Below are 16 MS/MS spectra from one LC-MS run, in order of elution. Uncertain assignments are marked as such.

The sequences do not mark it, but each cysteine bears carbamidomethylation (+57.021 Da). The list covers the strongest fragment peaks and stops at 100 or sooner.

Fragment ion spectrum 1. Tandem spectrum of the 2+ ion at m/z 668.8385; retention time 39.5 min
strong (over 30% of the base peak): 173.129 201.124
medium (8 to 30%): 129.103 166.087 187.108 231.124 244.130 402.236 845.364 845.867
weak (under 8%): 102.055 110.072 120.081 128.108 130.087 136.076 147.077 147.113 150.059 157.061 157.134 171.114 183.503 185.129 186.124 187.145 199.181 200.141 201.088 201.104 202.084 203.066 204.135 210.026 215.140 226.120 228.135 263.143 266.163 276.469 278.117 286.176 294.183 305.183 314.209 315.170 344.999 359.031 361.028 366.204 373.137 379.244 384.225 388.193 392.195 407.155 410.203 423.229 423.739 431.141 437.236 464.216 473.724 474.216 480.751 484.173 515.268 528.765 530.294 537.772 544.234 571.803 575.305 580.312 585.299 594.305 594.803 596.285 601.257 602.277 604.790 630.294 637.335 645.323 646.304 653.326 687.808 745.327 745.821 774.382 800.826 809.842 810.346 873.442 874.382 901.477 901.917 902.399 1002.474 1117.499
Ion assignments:
y1 150.06
y2 263.14
y4 464.22
y10^2 604.79
b2 266.16
b3 379.24
b5 637.34
b6 774.38
b7 873.44
b7^2 437.24
b8^2 480.75
b9^2 537.77
b10^2 594.31
y10-17^2 596.29
b9-18^2 528.77
b10-18^2 585.30
imm E 102.06
imm H 110.07
b10^2 isotope 594.80
Top hit: KHLEEHVSNLM
Assignment confidence: 85%
Not ruled out: another sequence or form (15%)
Order not shown by the fragments: none

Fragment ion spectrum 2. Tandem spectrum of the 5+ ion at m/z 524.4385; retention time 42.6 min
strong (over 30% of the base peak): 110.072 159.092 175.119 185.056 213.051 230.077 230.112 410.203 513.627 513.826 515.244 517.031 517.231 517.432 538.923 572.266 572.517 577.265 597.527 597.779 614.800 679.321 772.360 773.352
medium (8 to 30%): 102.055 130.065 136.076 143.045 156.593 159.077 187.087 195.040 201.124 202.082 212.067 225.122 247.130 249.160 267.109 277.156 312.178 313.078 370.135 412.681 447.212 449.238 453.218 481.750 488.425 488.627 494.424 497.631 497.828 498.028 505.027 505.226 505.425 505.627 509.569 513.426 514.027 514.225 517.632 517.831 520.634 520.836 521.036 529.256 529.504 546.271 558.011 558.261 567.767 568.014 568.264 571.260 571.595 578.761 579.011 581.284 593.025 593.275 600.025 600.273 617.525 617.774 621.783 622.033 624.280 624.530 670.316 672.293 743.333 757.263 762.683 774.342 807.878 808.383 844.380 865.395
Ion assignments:
y1 175.12
y2 312.18
y2^2 156.59
y3 449.24
y3^2 225.12
y7^2 481.75
y8^2 546.27
y9^2 614.80
y9^3 410.20
y10^2 679.32
y10^3 453.22
y11^2 772.36
y11^3 515.24
y12^2 807.88
y12^3 538.92
y13^2 865.40
y13^3 577.27
y18^3 762.68
b2 230.08
y10-18^2 670.32
b2-18 212.07
b2-17 213.05
b4-18 370.14
a2 202.08
p-17^5 520.63
imm E 102.06
imm H 110.07
imm W 159.09
p-17^5 isotope 520.84
p-17^5 2nd isotope 521.04
y12^2 isotope 808.38
Top hit: DNTGDRDIDAWEHEREVEHHR isolated at M+2
Assignment confidence: 99%
Protein's organism: Marchantia polymorpha; Order not shown by the fragments: D1-N2, G4-I8, R15-E18

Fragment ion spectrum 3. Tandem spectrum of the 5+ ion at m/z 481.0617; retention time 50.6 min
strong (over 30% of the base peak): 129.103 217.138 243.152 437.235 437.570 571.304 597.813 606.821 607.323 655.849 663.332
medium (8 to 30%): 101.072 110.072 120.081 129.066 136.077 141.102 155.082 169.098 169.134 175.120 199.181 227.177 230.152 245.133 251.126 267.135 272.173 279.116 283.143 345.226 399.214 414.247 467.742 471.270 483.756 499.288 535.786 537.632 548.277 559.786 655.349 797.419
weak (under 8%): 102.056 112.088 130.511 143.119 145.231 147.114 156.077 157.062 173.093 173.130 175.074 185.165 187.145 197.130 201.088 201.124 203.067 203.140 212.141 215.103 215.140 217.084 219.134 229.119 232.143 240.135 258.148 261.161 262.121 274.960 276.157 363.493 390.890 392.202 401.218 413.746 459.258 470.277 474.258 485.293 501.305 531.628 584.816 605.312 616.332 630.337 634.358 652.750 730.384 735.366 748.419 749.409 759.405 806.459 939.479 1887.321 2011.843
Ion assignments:
y1 175.12
y2 272.17
y3 401.22
y7 797.42
y7^2 399.21
y8^2 467.74
y10^2 559.79
y11^2 616.33
b2 230.15
y11-18^2 607.32
b2-18 212.14
imm Q 101.07
imm E 102.06
imm H 110.07
imm R-17 112.09
Top hit: TKPGQVSGKDGLLPSHPLADEPR isolated at M+2
Assignment confidence: 90%
Protein's organism: Marchantia polymorpha; Order not shown by the fragments: T1-K2, P3-L12, P14-S15, P17-D20

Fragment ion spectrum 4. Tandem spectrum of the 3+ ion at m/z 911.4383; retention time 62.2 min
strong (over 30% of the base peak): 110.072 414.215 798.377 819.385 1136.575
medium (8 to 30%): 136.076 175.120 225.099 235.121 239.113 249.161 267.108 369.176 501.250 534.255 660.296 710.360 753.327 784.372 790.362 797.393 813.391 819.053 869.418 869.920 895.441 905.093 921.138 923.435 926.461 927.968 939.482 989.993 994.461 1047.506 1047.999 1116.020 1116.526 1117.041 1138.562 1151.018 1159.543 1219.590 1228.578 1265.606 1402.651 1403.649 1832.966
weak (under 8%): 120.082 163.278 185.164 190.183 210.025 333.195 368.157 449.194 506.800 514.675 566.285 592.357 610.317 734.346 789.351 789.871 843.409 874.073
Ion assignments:
y1 175.12
y6 710.36
y7 797.39
y10 1136.58
y11 1265.61
y12 1402.65
y15^2 869.42
y18^2 989.99
y19^2 1047.51
y20^2 1116.02
y21^2 1159.54
y22^3 819.05
b3 414.22
b4 501.25
b6 753.33
b8 923.44
b9 994.46
b11 1228.58
b14^2 798.38
y21-17^2 1151.02
y22-17^2 1219.59
b6-18^2 368.16
b14-18^2 789.35
a2 249.16
a8 895.44
p-18^3 905.09
internal HS 225.10
internal HT 239.11
internal HE 267.11
imm H 110.07
imm F 120.08
imm Y 136.08
y22^3 isotope 819.39
y15^2 isotope 869.92
y19^2 isotope 1048.00
y20^2 isotope 1116.53
y12 isotope 1403.65
Top hit: IYHSHDGLAPHTHEPLESPGFFSR isolated at M+1
Assignment confidence: 99%
Protein's organism: Marchantia polymorpha; Order not shown by the fragments: I1-Y2, G7-L8, P10-H11, P15-E17, P19-S23

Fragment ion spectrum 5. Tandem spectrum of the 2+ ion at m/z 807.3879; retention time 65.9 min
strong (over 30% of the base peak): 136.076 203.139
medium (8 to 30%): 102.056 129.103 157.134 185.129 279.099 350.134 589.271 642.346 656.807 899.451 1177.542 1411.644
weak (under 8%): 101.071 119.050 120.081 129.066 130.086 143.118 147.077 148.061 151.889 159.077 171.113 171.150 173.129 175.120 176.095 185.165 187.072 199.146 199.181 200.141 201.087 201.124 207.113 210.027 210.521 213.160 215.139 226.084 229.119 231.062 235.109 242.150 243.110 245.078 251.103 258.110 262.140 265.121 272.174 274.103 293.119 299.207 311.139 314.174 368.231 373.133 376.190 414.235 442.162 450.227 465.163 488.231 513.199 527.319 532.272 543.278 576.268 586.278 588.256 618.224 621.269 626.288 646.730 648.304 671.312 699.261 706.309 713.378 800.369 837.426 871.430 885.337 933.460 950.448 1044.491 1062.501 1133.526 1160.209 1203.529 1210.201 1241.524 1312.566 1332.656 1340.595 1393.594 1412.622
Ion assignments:
y2 203.14
b2 171.11
b3 299.21
b4 414.24
b5 527.32
b6 642.35
b7 713.38
b9 899.45
b9^2 450.23
b10 1062.50
b11 1177.54
b11^2 589.27
b12 1340.60
b13 1411.64
y2-18 185.13
b10-18 1044.49
a2 143.12
internal AG-28 101.07
internal AG 129.07
internal DA-28 159.08
internal DA 187.07
internal AK 200.14
internal DI-28 201.12
internal YA-28 207.11
internal DI 229.12
internal YA 235.11
internal YD-28 251.10
internal AGE 258.11
internal YD 279.10
internal GEY 350.13
internal DAGE 373.13
internal YDY 442.16
internal GEYD 465.16
internal YDYA 513.20
imm E 102.06
imm Y 136.08
Top hit: VAKDIDAGEYDYAIA
Assignment confidence: 99%
Order not shown by the fragments: V1-A2, G8-E9, I14-A15

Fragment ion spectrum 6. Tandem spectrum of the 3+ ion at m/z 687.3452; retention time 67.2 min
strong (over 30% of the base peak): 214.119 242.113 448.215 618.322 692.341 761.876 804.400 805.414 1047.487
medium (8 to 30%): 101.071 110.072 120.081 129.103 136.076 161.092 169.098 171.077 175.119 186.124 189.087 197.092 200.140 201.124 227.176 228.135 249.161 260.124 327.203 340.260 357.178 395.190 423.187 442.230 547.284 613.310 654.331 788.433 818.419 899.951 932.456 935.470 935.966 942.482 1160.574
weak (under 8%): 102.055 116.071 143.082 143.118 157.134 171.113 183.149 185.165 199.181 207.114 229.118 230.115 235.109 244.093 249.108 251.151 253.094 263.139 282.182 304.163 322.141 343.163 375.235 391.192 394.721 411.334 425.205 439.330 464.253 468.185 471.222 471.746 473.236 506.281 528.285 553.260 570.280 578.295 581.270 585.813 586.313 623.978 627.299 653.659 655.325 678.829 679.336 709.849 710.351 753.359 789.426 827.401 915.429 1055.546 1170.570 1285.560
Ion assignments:
y1 175.12
y3 375.24
y4 506.28
y6 692.34
y8 942.48
y8^2 471.75
y9^2 528.29
y11^2 654.33
y13^2 761.88
y14^2 818.42
y15^2 899.95
y16^2 935.47
y16^3 623.98
b2 189.09
b3 260.12
b4 423.19
b11^2 627.30
y12-17^2 709.85
y13-17^2 753.36
b2-18 171.08
b3-18 242.11
a2 161.09
a4 395.19
internal SAY 322.14
internal SQHD 468.19
imm Q 101.07
imm E 102.06
imm H 110.07
imm Y 136.08
y12-17^2 isotope 710.35
y16^2 isotope 935.97
Top hit: TSAYISQHDLHIGEMTVR isolated at M+2
Assignment confidence: 99%
Protein's organism: Marchantia polymorpha; Order not shown by the fragments: T1-S2, S6-Q7, H8-D9, G13-E14, T16-V17

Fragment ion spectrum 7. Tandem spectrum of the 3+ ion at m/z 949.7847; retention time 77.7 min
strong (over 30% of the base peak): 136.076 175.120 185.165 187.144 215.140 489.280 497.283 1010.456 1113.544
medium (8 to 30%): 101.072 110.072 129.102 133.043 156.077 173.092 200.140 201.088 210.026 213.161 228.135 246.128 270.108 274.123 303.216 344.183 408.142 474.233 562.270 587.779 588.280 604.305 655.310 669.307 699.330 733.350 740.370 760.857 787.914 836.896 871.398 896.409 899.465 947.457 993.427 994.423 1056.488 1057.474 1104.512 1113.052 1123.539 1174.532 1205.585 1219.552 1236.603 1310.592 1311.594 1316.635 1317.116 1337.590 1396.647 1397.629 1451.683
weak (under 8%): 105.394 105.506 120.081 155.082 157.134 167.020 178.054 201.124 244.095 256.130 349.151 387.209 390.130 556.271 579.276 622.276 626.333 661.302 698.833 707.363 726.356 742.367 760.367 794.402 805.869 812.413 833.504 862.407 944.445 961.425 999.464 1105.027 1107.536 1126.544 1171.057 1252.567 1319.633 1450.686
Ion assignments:
y1 175.12
y2 303.22
y4 489.28
y5 604.31
y6 733.35
y7 896.41
y8 1010.46
y9 1123.54
y9^2 562.27
y10 1236.60
y11 1396.65
y11^2 698.83
y13^2 836.90
y18^2 1113.05
b2 215.14
b3 344.18
b5 622.28
b10 1174.53
b10^2 587.78
b11 1337.59
b11^2 669.31
b12 1450.69
b13^2 805.87
b14^2 862.41
y8-17 993.43
y18-17^2 1104.51
b10-17^2 579.28
a2 187.14
internal IN-28 200.14
internal IN 228.14
internal IC-28 246.13
internal IC 274.12
internal NAY 349.15
internal ICL 387.21
internal EYD-18 390.13
internal EYD 408.14
imm C(cam) 133.04
imm Y 136.08
b10^2 isotope 588.28
y11^2 isotope 699.33
y8-17 isotope 994.42
b12 isotope 1451.68
Top hit: TIEYDPNRNAYICLINYEDGEKR isolated at M+1
Assignment confidence: 90%
Not ruled out: TIEYDPNRN[Deamidated]AYICLINYEDGEKR (5%)
Either deamidation, or the instrument picked a heavier isotope.
Protein's organism: Marchantia polymorpha; Order not shown by the fragments: T1-I2, Y4-D5, P6-A10, G20-E21

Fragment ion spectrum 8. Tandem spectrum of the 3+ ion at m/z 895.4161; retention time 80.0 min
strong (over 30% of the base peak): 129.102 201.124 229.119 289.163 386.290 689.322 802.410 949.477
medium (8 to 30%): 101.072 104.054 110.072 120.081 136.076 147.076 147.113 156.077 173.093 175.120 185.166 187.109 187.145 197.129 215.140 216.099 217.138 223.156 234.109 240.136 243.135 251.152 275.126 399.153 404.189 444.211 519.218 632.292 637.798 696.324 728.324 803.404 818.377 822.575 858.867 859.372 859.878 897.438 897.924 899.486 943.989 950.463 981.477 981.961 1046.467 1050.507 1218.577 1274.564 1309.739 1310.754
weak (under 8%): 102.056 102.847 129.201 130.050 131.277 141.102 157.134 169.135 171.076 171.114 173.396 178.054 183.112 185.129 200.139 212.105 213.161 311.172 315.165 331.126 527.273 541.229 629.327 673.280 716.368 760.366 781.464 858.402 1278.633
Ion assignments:
y1 175.12
y2 289.16
y3 404.19
y4 519.22
y5 632.29
y6 689.32
y7 802.41
y8 949.48
b2 229.12
b4 444.21
b10 1046.47
b12^2 637.80
y12-18^2 696.32
b5-18 541.23
b16-17^2 859.37
a2 201.12
internal LG 171.11
internal LT-28 187.15
internal LT-18 197.13
internal LT 215.14
internal TN 216.10
internal TND 331.13
imm Q 101.07
imm M 104.05
imm F 120.08
b16-17^2 isotope 859.88
Top hit: DLTNDSKGSQLDMNNTFLGLDDNR isolated at M+1
Assignment confidence: 98%
Protein's organism: Marchantia polymorpha; Order not shown by the fragments: D1-L2, T3-N4, D5-Q10, L11-D12, M13-T16

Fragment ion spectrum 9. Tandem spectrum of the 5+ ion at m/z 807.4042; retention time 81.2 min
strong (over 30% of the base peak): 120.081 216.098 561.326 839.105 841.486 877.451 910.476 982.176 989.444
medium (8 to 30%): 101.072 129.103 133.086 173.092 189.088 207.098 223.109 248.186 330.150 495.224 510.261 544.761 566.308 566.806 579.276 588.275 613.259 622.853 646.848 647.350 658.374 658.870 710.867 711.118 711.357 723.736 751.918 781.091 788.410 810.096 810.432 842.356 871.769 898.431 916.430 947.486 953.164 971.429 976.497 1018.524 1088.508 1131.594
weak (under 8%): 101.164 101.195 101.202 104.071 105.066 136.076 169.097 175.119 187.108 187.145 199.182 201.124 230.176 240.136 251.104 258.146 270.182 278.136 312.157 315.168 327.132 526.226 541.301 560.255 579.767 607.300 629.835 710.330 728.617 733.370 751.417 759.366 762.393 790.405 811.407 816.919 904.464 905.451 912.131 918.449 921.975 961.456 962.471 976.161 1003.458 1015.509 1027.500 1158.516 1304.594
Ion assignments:
y1 175.12
y9^2 541.30
y14^2 816.92
y19^3 723.74
y21^3 781.09
y22^3 810.10
y23^3 839.11
y24^3 877.45
y25^3 910.48
y26^3 953.16
y27^3 982.18
b3 330.15
b10 989.44
b11 1088.51
b7-18 710.33
b10-18 971.43
internal PVD 312.16
internal VSQ 315.17
internal PTPVD 510.26
imm Q 101.07
imm F 120.08
y22^3 isotope 810.43
Top hit: MPTPVDSGGFVSQVDSSGDGLRPLPSVMHPSRPPIMQR isolated at M+1
Assignment confidence: 85%
Not ruled out: another sequence or form (15%)
Order not shown by the fragments: M1-T3, P4-F10, G18-D19, G20-L24, P25-H29, P30-Q37

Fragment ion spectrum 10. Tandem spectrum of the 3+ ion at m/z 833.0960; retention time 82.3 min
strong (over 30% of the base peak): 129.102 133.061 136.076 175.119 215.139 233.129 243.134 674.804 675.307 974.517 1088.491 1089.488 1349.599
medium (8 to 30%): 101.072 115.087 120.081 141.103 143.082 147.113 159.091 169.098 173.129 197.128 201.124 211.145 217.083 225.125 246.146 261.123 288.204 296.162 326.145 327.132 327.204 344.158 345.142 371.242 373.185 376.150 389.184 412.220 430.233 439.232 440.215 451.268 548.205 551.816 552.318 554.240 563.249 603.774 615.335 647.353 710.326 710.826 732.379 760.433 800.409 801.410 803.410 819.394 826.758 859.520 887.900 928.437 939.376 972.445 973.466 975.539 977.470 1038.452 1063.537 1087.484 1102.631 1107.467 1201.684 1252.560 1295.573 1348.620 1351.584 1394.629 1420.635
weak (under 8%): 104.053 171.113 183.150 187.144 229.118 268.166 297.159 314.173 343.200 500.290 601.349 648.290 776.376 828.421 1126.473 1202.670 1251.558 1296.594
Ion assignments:
y1 175.12
y3 371.24
y4 500.29
y5 647.35
y6 760.43
y7 859.52
y8 974.52
y9 1102.63
y9^2 551.82
y10 1201.68
y10^2 601.35
b3 373.19
b9 939.38
b10 1038.45
b11^2 563.25
b13 1295.57
b13^2 648.29
b14 1394.63
b16^2 819.39
b20^2 1063.54
b11-18 1107.47
b11-18^2 554.24
b12-18^2 603.77
p-18^3 826.76
internal VKD 343.20
imm F 120.08
imm Y 136.08
y9^2 isotope 552.32
Top hit: RTDGYSGSDVSVAVKDVLFEPVR isolated at M+1
Assignment confidence: 99%
Protein's organism: Marchantia polymorpha; Order not shown by the fragments: R1-D3, G4-D9, V12-A13, P21-V22

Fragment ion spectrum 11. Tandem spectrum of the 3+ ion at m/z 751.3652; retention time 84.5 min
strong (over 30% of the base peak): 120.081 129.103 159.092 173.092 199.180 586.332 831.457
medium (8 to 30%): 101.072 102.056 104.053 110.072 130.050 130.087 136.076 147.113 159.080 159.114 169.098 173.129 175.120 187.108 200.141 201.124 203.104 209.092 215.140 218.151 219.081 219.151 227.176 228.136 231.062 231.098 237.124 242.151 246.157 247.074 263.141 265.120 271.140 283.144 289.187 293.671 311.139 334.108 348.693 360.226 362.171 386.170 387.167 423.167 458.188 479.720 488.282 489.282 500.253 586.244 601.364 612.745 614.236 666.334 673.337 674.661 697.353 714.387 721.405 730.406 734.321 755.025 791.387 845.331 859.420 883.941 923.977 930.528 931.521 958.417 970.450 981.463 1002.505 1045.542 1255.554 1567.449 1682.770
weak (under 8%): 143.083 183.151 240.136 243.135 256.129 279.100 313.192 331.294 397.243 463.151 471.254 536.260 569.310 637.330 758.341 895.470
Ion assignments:
y1 147.11
y2 218.15
y3 289.19
y4 360.23
y5 488.28
y6 601.36
y7 730.41
y8 831.46
y9 930.53
y10 1045.54
b2 227.18
b6 673.34
b7 859.42
y1-18 129.10
y1-17 130.09
y2-18 200.14
y2-17 201.12
y5-17 471.25
b4-18 397.24
b8-18 970.45
a2 199.18
internal QAA 271.14
internal SMD 334.11
internal ESMD 463.15
imm Q 101.07
imm E 102.06
imm M 104.05
imm W 159.09
Top hit: IITSEEWESMDVTELQAAAK isolated at M+1
Assignment confidence: 99%
Protein's organism: Marchantia polymorpha; Order not shown by the fragments: T3-E6, E8-M10

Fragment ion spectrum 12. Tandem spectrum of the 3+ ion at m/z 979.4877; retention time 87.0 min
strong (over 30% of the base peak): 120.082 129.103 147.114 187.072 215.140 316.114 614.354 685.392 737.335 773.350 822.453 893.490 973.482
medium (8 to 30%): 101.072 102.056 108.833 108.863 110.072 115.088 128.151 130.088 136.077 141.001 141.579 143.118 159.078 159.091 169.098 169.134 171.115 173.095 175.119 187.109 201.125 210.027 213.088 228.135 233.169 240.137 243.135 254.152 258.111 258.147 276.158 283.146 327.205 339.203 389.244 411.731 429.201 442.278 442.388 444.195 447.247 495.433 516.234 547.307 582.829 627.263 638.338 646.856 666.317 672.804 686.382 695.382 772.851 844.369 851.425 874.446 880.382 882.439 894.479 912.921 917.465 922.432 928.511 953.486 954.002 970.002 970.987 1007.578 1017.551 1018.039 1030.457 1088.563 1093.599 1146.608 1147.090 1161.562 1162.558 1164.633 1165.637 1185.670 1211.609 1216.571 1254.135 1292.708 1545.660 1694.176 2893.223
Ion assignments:
y1 147.11
y2 276.16
y3 389.24
y5 614.35
y6 685.39
y7 822.45
y7^2 411.73
y8 893.49
y8^2 447.25
y10 1093.60
y10^2 547.31
y11 1164.63
y11^2 582.83
y12 1292.71
y12^2 646.86
y18^2 1017.55
y22^2 1254.14
b2 187.07
b3 316.11
b4 429.20
b5 516.23
b10 1216.57
b11^2 672.80
b12^2 737.34
b13^2 772.85
b21^2 1161.56
y1-18 129.10
y1-17 130.09
y2-18 258.15
y12-17^2 638.34
b6-18 627.26
b16-18^2 912.92
a2 159.08
p-17^3 973.48
internal AV-28 143.12
internal AP 169.10
internal AV 171.12
internal LS 201.13
internal EL-28 215.14
internal VQ 228.14
internal EL 243.14
internal EQ 258.11
internal PQL 339.20
imm Q 101.07
imm E 102.06
imm H 110.07
imm W 159.09
b13^2 isotope 773.35
y11 isotope 1165.64
Top hit: DAELSEEQKWQEAVQASLAHAPQLEK isolated at M+1
Assignment confidence: 99%
Order not shown by the fragments: D1-A2, E6-Q8, K9-W10, S17-L18, P22-Q23

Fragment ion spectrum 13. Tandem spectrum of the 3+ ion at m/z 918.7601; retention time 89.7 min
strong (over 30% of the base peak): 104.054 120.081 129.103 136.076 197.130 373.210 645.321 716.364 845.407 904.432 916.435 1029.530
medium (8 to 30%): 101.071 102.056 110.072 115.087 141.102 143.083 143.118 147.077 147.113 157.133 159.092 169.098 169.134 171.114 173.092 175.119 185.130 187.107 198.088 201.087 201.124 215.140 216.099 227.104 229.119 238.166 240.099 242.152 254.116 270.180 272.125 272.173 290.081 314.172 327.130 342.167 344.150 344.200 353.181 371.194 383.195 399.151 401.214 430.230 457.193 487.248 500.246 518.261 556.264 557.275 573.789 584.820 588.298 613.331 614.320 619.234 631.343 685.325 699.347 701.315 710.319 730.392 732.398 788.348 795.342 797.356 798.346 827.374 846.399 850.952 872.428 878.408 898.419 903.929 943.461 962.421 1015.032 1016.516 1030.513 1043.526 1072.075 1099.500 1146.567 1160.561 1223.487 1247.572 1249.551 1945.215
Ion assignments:
y1 147.11
y3 373.21
y3^2 187.11
y4 487.25
y5 588.30
y6 645.32
y7 716.36
y8 845.41
y9 916.44
y10 1029.53
y11 1160.56
y12 1247.57
b3 272.13
b4 371.19
b5 518.26
b6 631.34
b7 732.40
y1-18 129.10
y8-18 827.37
y9-18 898.42
b3-18 254.12
b4-18 353.18
b5-18 500.25
b6-18 613.33
a2 147.08
internal LAE 314.17
internal PVF 344.20
imm Q 101.07
imm E 102.06
imm M 104.05
imm F 120.08
Top hit: SSPVFLTCEDIEQSMLAEAGTNPEK isolated at M+1
Assignment confidence: 99%
Protein's organism: Marchantia polymorpha; Order not shown by the fragments: S1-P3, C8-Q13, P23-E24

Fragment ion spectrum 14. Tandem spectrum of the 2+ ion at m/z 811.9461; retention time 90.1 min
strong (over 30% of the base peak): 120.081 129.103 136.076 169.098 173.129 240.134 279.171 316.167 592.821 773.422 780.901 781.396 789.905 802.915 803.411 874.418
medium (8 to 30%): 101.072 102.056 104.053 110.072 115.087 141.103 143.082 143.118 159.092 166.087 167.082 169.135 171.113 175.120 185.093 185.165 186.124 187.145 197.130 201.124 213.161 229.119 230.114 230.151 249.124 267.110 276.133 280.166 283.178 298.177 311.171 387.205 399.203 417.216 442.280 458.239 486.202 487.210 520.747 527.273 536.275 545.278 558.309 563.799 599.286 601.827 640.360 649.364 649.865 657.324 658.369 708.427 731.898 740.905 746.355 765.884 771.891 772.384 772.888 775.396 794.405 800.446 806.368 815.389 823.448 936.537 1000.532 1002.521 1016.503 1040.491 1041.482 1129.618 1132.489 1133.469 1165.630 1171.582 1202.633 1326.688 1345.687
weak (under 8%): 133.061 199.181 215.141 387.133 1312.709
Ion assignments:
y1 166.09
y2 279.17
y6 708.43
y7 823.45
y8 936.54
y10 1165.63
y11 1312.71
y13^2 740.91
b2 143.08
b3 240.13
b4 311.17
b5 458.24
b10 1016.50
y13-18^2 731.90
b11-18^2 563.80
b13-18 1326.69
a2 115.09
a4 283.18
imm Q 101.07
imm F 120.08
Top hit: AAPAFTQLDTKLSIF
Assignment confidence: 99%
Protein's organism: Marchantia polymorpha; Order not shown by the fragments: T6-Q7, K11-S13

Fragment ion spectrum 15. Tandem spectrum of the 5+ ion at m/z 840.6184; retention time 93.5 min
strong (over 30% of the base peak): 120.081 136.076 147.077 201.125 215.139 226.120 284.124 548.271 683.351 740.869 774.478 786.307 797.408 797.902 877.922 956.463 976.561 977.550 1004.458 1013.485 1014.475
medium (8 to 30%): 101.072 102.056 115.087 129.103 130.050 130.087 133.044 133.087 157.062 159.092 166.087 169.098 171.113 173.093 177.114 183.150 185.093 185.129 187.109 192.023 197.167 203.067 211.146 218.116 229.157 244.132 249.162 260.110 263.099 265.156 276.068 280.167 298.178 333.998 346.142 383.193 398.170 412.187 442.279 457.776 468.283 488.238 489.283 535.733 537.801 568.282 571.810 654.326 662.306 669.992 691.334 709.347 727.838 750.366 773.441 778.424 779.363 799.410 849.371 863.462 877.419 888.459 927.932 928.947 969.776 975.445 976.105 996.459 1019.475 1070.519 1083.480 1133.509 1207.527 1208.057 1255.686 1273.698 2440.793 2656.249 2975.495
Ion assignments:
y12^2 683.35
y13^2 740.87
y14^2 797.41
y15^2 877.42
y16^2 927.93
y17^2 956.46
y18^2 1013.49
y26^3 975.45
y27^3 1004.46
b2 203.07
b7 750.37
b8 863.46
b9 976.56
b12 1273.70
b15^2 778.42
y1-18 129.10
y1-17 130.09
y3-18^2 159.09
b12-18 1255.69
imm Q 101.07
imm E 102.06
imm F 120.08
imm C(cam) 133.04
y15^2 isotope 877.92
Top hit: SDPVIHTLLPLSPQGEVCDINGTCLDAADDELFRLSTK isolated at M+2
Assignment confidence: 85%
Not ruled out: another sequence or form (15%)
Order not shown by the fragments: S1-D2, P3-T7, P10-L11, P13-G15, E16-I20, A27-K38

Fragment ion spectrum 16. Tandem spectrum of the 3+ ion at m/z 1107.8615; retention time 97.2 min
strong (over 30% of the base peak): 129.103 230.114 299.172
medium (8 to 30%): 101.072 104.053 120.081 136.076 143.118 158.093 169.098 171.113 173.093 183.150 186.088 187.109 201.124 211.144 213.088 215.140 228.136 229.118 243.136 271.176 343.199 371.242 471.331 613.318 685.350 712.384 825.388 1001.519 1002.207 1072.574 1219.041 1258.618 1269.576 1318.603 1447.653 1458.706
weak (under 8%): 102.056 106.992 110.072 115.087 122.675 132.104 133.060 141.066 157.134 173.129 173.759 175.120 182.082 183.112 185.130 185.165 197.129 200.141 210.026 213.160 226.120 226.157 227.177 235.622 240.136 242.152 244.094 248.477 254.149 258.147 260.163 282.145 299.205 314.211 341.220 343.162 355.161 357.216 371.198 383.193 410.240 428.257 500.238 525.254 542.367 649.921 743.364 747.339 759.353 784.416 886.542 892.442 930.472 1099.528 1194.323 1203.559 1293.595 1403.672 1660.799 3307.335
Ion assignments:
y4 471.33
y5 542.37
y10 1001.52
y11 1072.57
y13 1258.62
y15 1458.71
y25^2 1318.60
y27^2 1403.67
b2 186.09
b3 299.17
b7 685.35
b8 784.42
y1-18 129.10
b3-17 282.15
a2 158.09
a3 271.18
p^2 1660.80
internal SGL-18 240.14
internal SGL 258.15
internal SGLV 357.22
imm Q 101.07
imm E 102.06
imm M 104.05
Top hit: NALESGLVTMQDIEMMVAEGEAGGSEEAPKVK isolated at M+1
Assignment confidence: 80%
Not ruled out: NALESGLVTMQ[Deamidated]DIEMMVAEGEAGGSEEAPKVK (5%)
Either deamidation, or the instrument picked a heavier isotope.
Protein's organism: Marchantia polymorpha

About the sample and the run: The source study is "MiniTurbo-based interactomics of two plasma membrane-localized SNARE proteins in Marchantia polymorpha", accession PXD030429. Sample origin: Marchantia polymorpha. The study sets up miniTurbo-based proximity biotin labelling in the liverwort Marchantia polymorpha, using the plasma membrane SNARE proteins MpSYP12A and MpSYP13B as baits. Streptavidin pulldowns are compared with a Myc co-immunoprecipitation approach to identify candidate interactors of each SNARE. Streptavidin or Myc-Trap pulldown, on-bead trypsin digestion, stage-tip desalting; nanoLC C18 (EASY-nLC) coupled to Q Exactive (Plus), DDA Top10/Top15 HCD. Digestion protease: trypsin. MS/MS on Q Exactive, fragmentation by HCD.